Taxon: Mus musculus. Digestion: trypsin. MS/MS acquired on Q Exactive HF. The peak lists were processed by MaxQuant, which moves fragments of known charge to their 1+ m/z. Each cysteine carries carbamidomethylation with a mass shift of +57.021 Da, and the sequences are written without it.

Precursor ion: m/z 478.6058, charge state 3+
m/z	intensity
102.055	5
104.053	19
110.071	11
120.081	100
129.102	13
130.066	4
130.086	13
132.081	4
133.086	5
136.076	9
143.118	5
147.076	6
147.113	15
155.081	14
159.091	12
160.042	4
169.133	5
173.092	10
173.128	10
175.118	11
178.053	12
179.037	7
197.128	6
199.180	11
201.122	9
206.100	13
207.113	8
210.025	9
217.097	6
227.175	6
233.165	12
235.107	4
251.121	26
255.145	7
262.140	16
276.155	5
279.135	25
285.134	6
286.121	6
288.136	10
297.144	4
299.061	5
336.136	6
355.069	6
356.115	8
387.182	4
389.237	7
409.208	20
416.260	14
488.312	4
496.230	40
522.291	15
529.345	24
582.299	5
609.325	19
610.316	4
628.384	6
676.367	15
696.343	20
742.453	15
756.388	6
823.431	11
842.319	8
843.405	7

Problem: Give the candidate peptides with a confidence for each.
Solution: {"HFGPGPVNVILQR": "99%"}

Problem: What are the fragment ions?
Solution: y1 = 175.12; y3 = 416.26; y4 = 529.35; y6 = 742.45; b2 = 285.13; b5 = 496.23; b6++ = 297.14; b6-H2O++ = 288.14; imm H = 110.07; imm F = 120.08